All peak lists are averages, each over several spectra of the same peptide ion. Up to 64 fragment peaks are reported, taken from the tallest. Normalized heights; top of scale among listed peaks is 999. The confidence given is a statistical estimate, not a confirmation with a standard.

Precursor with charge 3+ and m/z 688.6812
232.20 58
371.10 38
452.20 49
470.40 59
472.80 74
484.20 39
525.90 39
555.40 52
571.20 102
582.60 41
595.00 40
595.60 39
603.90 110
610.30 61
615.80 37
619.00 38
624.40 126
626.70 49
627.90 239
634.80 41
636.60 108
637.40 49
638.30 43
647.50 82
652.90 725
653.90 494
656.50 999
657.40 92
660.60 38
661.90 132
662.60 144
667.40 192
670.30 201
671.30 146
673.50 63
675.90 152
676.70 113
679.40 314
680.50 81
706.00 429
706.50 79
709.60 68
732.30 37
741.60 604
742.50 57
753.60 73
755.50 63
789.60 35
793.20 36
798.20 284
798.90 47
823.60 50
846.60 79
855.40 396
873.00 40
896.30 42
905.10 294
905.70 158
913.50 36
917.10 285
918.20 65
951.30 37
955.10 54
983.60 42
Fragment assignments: y2+ +GR at 232.20; y4+ +HD at 484.20; y5+ +S at 571.20; y7+ +AL at 755.50; y9+ +SA at 913.50; y10++ +H at 525.90; y12++ +GM(ox) at 627.90; y13++ +G at 656.50; y14++ +V at 706.00; y15++ +A at 741.60; y16++ +L at 798.20; y17++ +D at 855.40; y18++ +V at 905.10; y18+++ at 603.90; b5+ at 470.40; b8+ +LAV at 753.60; b19++ at 917.10; y6-NH3+ at 667.40; y13-H2O++ at 647.50
Suggested sequence: VGVVDLAVGGM(ox)HSAALSHDGR (0.99)
Modified residues: oxidation on M11 | Order not shown by the fragments: V1-V3, G10-M11, S13-A14, A15-L16, H18-D19, G20-R21

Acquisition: The sample analysed here came from Schizosaccharomyces pombe. Fragment ions were generated by CID. Fragments were measured at unit resolution, so match them within 0.5 m/z.